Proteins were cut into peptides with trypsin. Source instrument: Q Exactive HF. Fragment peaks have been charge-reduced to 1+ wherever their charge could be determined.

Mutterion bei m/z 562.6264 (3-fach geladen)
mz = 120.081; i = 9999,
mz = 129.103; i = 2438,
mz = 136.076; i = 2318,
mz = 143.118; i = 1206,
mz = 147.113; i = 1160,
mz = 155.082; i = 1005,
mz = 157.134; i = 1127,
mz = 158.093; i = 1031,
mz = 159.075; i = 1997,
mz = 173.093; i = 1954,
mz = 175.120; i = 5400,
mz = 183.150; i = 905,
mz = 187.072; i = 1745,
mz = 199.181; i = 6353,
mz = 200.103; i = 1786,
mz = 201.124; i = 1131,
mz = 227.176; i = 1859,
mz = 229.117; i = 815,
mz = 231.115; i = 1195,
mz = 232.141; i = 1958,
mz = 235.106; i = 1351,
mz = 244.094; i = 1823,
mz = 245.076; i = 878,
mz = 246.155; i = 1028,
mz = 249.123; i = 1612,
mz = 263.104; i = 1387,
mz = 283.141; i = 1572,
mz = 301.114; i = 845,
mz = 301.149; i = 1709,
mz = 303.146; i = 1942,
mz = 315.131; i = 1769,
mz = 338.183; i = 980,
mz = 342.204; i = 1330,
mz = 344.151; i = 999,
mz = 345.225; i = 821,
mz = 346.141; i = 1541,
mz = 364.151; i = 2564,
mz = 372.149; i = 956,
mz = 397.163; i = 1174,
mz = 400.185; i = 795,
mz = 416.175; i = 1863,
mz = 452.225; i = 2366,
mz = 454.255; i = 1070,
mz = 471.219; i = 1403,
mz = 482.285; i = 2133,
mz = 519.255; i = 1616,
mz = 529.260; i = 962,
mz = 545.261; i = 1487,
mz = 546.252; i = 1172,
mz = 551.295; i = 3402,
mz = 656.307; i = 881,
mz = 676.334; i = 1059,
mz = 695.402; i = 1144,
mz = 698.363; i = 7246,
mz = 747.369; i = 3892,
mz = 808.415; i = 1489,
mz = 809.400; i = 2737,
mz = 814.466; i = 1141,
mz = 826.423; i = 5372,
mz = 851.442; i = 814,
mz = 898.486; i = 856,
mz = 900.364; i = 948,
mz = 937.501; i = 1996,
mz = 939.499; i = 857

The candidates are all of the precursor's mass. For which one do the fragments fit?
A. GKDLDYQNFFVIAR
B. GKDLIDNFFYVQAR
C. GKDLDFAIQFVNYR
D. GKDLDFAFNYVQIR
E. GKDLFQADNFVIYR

Answer C: GKDLDFAIQFVNYR.

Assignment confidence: 99%
Fragment matches: 175.120 y1, 338.183 y2, 452.225 y3, 551.295 y4, 698.363 y5, 826.423 y6, 939.499 y7, 301.149 b3, 529.260 b5, 676.334 b6, 747.369 b7, 158.093 y1-NH3, 809.400 y6-NH3, 283.141 b3-H2O, 201.124 internal DL-CO, 229.117 internal DL, 235.106 internal DF-CO, 263.104 internal DF, 120.081 immonium F, 136.076 immonium Y